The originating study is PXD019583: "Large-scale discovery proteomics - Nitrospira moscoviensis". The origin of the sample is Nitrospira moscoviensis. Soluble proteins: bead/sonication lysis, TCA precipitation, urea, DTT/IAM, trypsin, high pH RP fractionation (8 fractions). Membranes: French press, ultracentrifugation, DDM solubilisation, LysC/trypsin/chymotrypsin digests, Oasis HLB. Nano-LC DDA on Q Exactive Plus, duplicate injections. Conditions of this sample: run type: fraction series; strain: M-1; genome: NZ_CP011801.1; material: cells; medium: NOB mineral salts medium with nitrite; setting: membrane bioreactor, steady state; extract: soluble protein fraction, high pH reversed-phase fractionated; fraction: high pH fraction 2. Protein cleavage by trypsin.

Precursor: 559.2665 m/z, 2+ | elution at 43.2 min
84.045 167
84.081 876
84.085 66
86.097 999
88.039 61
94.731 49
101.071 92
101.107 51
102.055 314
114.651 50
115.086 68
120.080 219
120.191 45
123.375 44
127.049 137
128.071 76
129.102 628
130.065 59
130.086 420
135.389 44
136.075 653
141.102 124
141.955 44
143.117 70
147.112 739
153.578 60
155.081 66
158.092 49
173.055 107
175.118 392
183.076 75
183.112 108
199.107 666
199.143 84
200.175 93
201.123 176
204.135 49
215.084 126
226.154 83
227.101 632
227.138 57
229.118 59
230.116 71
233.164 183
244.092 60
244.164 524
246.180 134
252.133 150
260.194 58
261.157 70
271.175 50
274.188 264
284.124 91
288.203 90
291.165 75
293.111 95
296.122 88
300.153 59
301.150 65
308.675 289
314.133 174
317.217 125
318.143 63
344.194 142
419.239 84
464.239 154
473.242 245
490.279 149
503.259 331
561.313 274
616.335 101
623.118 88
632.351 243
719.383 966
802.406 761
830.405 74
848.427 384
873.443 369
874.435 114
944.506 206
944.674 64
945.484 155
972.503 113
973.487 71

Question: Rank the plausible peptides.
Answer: {"GDPESAAAMLR": 0.99}

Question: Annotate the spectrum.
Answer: [(84.045, "imm(E-H2O)"), (86.097, "imm(L/I)"), (88.039, "imm(D)"), (102.055, "imm(E)"), (158.092, "y1-NH3"), (173.055, "b2"), (175.118, "y1"), (271.175, "y2-NH3"), (288.203, "y2"), (296.122, "internal PES-H2O"), (301.150, "internal SAAA"), (314.133, "internal PES"), (419.239, "y3"), (464.239, "y9-H2O++"), (473.242, "y9++"), (490.279, "y4"), (561.313, "y5"), (632.351, "y6"), (719.383, "y7"), (830.405, "y8-H2O"), (848.427, "y8"), (945.484, "y9")]

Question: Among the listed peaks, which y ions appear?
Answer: y1, y2, y3, y4, y5, y6, y7, y8 and y9.